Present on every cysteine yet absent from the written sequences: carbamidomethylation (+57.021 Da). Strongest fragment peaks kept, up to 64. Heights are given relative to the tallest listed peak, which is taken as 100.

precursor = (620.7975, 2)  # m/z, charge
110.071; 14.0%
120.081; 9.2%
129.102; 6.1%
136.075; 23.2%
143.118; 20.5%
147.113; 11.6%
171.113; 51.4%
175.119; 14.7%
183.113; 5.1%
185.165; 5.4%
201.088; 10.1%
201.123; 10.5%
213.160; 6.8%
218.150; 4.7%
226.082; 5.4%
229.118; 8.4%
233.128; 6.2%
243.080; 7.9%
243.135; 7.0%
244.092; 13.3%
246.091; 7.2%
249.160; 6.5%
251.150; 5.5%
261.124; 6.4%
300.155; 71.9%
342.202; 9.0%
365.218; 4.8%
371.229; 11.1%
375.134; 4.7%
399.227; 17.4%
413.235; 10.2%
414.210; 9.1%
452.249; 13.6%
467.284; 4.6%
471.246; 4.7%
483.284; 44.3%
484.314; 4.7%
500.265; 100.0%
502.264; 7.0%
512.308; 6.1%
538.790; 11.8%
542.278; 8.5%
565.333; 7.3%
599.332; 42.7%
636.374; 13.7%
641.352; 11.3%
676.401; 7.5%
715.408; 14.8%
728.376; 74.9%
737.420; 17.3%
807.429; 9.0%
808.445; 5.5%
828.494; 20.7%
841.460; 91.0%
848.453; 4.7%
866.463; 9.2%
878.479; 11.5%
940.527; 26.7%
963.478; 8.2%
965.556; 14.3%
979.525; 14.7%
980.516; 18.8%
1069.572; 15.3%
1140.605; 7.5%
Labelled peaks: y1 +K at 147.11, y2 +A at 218.15, y3 +F at 365.22, y4 +S at 452.25, y5 +I at 565.33, y6 +A at 636.37, y7 +T at 737.42, y8 +E at 866.46, y9 +N at 980.52, b3 +[+42.0106]-SMN at 375.13, y1-H2O at 129.10, y2-NH3 at 201.12, y8-H2O at 848.45, y9-NH3 at 963.48, b2-H2O at 243.08, imm(F) at 120.08
Top hit: [+42.0106]-SMNETAISFAK 0.90
Modifications: acetylation on the N-terminus
Theoretical neutral mass: 1239.5805 Da
Error: -0.1 ppm
Matched intensity: 14%
Backbone bonds with an ion: 9 of 10
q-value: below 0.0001
From protein: ADP/ATP translocase (si:dkey-251i10.1, A0A2U9B8D8)
Protein positions: 2-12
Taxon: Scophthalmus maximus
Order taken from the database: S1-M2
Apparently also in the isolation window: VAEVLEVPPMR [z=2] - b2 at 171.11, y1 at 175.12, b3 at 300.16, b4 at 399.23, y4 at 500.27, b5 at 512.31, y5 at 599.33, b6 at 641.35, y6 at 728.38, y7 at 841.46, y8 at 940.53, y9 at 1069.57, y10 at 1140.61

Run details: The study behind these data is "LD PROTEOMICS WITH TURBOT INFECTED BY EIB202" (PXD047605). Taxon: Scophthalmus maximus. Sample conditions: material: liver lipid droplets; time: 48 hours post-injection; treatment: PBS injection (control). The protease here was trypsin. Fragmentation: HCD; instrument: Q Exactive HF.